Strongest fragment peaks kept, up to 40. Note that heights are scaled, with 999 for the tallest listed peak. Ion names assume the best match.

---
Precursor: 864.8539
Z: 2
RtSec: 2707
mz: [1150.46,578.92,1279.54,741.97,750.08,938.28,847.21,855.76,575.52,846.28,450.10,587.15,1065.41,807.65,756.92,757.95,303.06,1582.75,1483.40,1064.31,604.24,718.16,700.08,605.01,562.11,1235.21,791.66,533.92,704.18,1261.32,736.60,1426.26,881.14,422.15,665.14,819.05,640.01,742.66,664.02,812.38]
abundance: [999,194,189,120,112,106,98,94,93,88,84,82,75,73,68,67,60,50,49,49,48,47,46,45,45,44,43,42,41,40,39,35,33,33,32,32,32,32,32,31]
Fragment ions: y6 750.08, y7 +M 881.14, y8 +G 938.28, y10 +PD 1150.46, y10(2+) 575.52, y11 +E 1279.54, y13 +GF 1483.40, b3 +NMG 303.06, b4 +F 450.10, b5 +E 578.92, b14 1582.75, y11-18 1261.32, b5-17 562.11, a4 422.15, precursor-18(2+) 855.76
Possible identities: {"NMGFEPDGMSQEQMK": "confident, 99%"}
Chemical formula: C70H109N19O26S3
Calculated monoisotopic mass: 1727.6953 Da
Intensity explained: 62%
Cleavages seen: 8 of 14
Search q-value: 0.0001
Order not shown by the fragments: N1-M2, P6-D7, S10-M14

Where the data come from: Proteolysis: trypsin. The instrument in this experiment was Orbitrap Fusion Lumos; ions were fragmented by CID. Low-resolution MS/MS; allow 0.5 m/z on fragment masses.